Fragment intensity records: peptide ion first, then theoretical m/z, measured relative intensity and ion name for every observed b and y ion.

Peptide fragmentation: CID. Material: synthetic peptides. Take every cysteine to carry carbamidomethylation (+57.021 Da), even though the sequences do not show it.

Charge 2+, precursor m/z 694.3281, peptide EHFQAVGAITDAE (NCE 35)
- 219.10,12 <y_2>
- 267.11,1 <b_2>
- 334.12,9 <y_3>
- 414.18,3 <b_3>
- 435.17,51 <y_4>
- 477.25,2 <b_9++>
- 527.77,4 <b_10++>
- 542.24,13 <b_4>
- 548.26,50 <y_5>
- 585.28,51 <b_11++>
- 613.27,30 <b_5>
- 619.29,11 <y_6>
- 620.80,78 <b_12++>
- 629.81,5 <y_12++>
- 676.31,83 <y_7>
- 712.34,80 <b_6>
- 769.36,12 <b_7>
- 775.38,20 <y_8>
- 840.40,59 <b_8>
- 846.42,16 <y_9>
- 953.48,100 <b_9>
- 974.48,3 <y_10>
- 1054.53,21 <b_10>
- 1121.55,3 <y_11>
- 1169.56,23 <b_11>
- 1240.60,7 <b_12>

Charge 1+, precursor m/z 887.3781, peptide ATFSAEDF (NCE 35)
- 281.11,1 <y_2>
- 407.19,6 <b_4>
- 410.16,3 <y_3>
- 478.23,13 <b_5>
- 481.19,5 <y_4>
- 568.22,11 <y_5>
- 607.27,31 <b_6>
- 715.29,27 <y_6>
- 722.30,100 <b_7>
- 816.34,2 <y_7>

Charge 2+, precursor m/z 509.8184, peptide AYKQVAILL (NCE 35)
- 235.11,5 <b_2>
- 245.19,53 <y_2>
- 246.13,4 <b_4++>
- 358.27,8 <y_3>
- 363.20,3 <b_3>
- 387.73,17 <b_7++>
- 429.31,20 <y_4>
- 444.27,100 <b_8++>
- 474.30,2 <y_8++>
- 491.26,9 <b_4>
- 528.38,2 <y_5>
- 590.33,28 <b_5>
- 656.43,3 <y_6>
- 661.37,14 <b_6>
- 774.45,98 <b_7>
- 784.53,12 <y_7>
- 887.53,15 <b_8>

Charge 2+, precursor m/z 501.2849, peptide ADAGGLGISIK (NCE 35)
- 147.11,3 <y_1>
- 187.07,22 <b_2>
- 258.11,13 <b_3>
- 259.17,1 <y_5++>
- 260.20,5 <y_2>
- 315.13,8 <b_4>
- 344.22,1 <y_7++>
- 347.23,55 <y_3>
- 372.15,7 <b_5>
- 372.73,1 <y_8++>
- 408.25,45 <y_9++>
- 460.31,11 <y_4>
- 465.77,9 <y_10++>
- 485.24,33 <b_6>
- 517.33,100 <y_5>
- 542.26,6 <b_7>
- 630.42,22 <y_6>
- 655.34,27 <b_8>
- 687.44,40 <y_7>
- 742.37,4 <b_9>
- 744.46,60 <y_8>
- 815.50,69 <y_9>
- 855.46,7 <b_10>
- 930.53,3 <y_10>

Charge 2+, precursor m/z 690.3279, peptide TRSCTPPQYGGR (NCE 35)
- 232.14,3 <y_2>
- 258.16,10 <b_2>
- 289.16,5 <y_3>
- 345.19,2 <b_3>
- 387.70,5 <y_7++>
- 438.22,2 <y_8++>
- 452.23,10 <y_4>
- 505.22,10 <b_4>
- 518.24,2 <y_9++>
- 546.25,8 <b_9++>
- 561.75,15 <y_10++>
- 574.76,3 <b_10++>
- 580.28,5 <y_5>
- 603.27,3 <b_11++>
- 606.27,34 <b_5>
- 639.80,10 <y_11++>
- 677.34,17 <y_6>
- 703.32,5 <b_6>
- 774.39,100 <y_7>
- 875.44,22 <y_8>
- 928.43,24 <b_8>
- 1035.47,14 <y_9>
- 1091.49,12 <b_9>
- 1122.50,42 <y_10>
- 1148.52,5 <b_10>
- 1205.54,15 <b_11>

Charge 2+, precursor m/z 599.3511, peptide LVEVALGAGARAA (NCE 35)
- 213.16,2 <b_2>
- 317.19,7 <y_3>
- 342.20,3 <b_3>
- 388.23,6 <y_4>
- 441.27,4 <b_4>
- 445.25,21 <y_5>
- 493.27,2 <y_11++>
- 512.31,7 <b_5>
- 516.29,8 <y_6>
- 519.31,100 <b_11++>
- 542.81,1 <y_12++>
- 554.83,90 <b_12++>
- 573.31,23 <y_7>
- 625.39,19 <b_6>
- 682.41,8 <b_7>
- 686.39,10 <y_8>
- 753.45,17 <b_8>
- 757.43,7 <y_9>
- 810.47,6 <b_9>
- 856.50,3 <y_10>
- 881.51,9 <b_10>
- 985.54,4 <y_11>
- 1037.61,17 <b_11>

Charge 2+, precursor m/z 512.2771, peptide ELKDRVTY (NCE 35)
- 391.21,50 <y_6++>
- 421.74,33 <b_7++>
- 447.76,100 <y_7++>
- 538.30,17 <y_4>
- 653.33,33 <y_5>

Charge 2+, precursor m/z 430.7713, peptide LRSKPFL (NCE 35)
- 132.10,1 <y_1>
- 270.19,6 <b_2>
- 279.17,8 <y_2>
- 291.69,9 <b_5++>
- 357.22,6 <b_3>
- 365.22,71 <b_6++>
- 374.23,100 <y_6++>
- 376.22,18 <y_3>
- 485.32,47 <b_4>
- 504.32,2 <y_4>
- 582.37,3 <b_5>
- 591.35,4 <y_5>
- 729.44,5 <b_6>
- 747.45,3 <y_6>